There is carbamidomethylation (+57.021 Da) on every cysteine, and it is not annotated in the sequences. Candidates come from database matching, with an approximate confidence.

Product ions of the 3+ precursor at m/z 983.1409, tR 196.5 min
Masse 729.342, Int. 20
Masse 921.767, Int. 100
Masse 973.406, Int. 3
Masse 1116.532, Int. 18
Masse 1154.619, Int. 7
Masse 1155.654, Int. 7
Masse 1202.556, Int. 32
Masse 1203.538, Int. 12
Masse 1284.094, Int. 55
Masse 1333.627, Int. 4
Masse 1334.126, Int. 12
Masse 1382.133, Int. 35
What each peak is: 729.342 is y6, 921.767 is y23³⁺, 973.406 is y8, 1116.532 is y18²⁺, 1202.556 is y20²⁺, 1284.094 is y21²⁺, 1333.627 is y22²⁺, 1382.133 is y23²⁺
Likeliest peptide: ALPVYGDGQQIRDWLYVEDHCSGIR
Confidence: good
Modifications: only the fixed ones
Calculated monoisotopic mass: 2946.4083 Da
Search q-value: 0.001
Organism: Pseudomonas putida
Precursor neutral mass: 2946.401 Da

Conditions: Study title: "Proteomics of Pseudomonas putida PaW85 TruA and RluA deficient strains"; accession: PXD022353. The biological source of the sample is Pseudomonas putida KT2440. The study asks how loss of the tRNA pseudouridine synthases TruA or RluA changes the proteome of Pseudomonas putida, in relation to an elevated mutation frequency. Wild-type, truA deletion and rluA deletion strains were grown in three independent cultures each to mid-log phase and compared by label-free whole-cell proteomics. Sample details: strain: PaW85 (KT2440 isogenic); material: whole cells; genotype: rluA deletion; medium: M9 glucose + casamino acids; time: mid-log phase. For digestion, trypsin was used. The instrument in this experiment was LTQ Orbitrap XL.